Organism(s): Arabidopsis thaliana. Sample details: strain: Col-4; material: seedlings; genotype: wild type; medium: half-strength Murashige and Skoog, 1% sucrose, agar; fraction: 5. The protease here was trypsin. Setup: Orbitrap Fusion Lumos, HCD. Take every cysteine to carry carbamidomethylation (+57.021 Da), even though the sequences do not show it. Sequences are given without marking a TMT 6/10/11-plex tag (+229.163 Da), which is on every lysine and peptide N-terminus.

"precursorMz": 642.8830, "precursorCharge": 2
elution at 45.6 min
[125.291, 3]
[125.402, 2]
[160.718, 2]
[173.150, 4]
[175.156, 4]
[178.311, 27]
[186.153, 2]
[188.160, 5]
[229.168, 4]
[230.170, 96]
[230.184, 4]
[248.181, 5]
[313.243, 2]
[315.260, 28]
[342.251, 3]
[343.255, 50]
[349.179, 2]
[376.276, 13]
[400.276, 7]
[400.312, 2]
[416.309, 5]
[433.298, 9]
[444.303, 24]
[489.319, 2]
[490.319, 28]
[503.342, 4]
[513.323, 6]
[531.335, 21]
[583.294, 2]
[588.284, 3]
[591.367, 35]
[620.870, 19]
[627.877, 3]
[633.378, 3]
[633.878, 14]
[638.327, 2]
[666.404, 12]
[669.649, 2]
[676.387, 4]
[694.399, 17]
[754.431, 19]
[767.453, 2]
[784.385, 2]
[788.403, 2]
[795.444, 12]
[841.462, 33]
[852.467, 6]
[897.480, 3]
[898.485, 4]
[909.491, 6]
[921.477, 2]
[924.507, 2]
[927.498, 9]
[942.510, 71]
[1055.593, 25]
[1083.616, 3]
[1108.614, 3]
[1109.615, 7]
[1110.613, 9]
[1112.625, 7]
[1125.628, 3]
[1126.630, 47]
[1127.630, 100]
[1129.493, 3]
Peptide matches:
1. LTSYTGGK [99%]
Theoretical neutral mass: 1283.7491 Da | Matched intensity: 60% | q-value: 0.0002 | Order not fixed by the main ion series: none
Matched peaks: y1 +K = 376.276, y2 +G = 433.298, y3 +G = 490.319, y4 +T = 591.367, y5 +Y = 754.431, y6 +S = 841.462, y7 +T = 942.510, b1 +L = 343.255, b2 +T = 444.303, b3 +S = 531.335, b4 +Y = 694.399, b5 +T = 795.444, b6 +G = 852.467, b7 +G = 909.491, y7-H2O = 924.507, b3-H2O = 513.323, b4-H2O = 676.387, a1 = 315.260, a2 = 416.309, a3 = 503.342, a4 = 666.404, a5 = 767.453, prec-H2O++ = 633.878, whole tag = 230.170